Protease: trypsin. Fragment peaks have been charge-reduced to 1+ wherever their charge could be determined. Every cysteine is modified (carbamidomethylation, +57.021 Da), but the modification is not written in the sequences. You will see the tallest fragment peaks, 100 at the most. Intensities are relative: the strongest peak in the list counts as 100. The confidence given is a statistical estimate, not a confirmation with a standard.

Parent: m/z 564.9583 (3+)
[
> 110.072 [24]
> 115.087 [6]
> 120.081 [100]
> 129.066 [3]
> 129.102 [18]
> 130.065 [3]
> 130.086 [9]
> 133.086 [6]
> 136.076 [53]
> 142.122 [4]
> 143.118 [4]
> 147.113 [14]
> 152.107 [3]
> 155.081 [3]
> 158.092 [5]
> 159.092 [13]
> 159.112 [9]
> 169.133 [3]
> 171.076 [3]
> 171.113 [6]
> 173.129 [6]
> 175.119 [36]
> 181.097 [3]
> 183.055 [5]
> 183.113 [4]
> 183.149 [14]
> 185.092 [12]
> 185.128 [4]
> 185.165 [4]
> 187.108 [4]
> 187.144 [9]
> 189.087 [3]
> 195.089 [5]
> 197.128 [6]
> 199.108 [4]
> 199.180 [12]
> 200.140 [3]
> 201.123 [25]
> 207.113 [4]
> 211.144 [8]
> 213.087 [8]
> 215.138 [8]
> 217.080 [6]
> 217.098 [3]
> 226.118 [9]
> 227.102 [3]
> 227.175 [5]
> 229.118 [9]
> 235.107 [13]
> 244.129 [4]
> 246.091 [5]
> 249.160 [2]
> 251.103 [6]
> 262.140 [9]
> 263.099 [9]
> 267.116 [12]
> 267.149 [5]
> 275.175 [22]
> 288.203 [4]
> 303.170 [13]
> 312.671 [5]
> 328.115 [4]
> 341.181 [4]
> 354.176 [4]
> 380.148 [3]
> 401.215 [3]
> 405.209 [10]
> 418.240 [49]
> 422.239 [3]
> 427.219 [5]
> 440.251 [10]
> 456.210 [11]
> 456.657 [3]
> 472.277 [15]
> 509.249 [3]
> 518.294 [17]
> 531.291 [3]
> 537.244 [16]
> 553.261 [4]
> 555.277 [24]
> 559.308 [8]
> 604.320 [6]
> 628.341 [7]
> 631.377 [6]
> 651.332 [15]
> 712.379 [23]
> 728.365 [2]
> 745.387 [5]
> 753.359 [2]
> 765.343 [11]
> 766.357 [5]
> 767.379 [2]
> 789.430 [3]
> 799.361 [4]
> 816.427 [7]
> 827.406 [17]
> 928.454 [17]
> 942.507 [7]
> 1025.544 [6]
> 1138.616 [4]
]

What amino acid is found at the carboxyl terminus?
Arginine (R)

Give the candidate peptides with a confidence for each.
  DPDKVPITDFFGSVR (prob. 0.99)

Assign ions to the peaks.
[(120.081, "imm F"), (158.092, "y1-NH3"), (175.119, "y1"), (185.092, "a2"), (213.087, "b2"), (226.118, "internal GSV-H2O"), (244.129, "internal GSV"), (328.115, "b3"), (341.181, "internal PDK"), (401.215, "y4-NH3"), (418.240, "y4"), (427.219, "internal PITD"), (440.251, "internal PDKV"), (456.210, "b4"), (555.277, "b5"), (712.379, "y6"), (827.406, "y7"), (928.454, "y8")]

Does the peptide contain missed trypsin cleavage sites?
1 missed: after K4.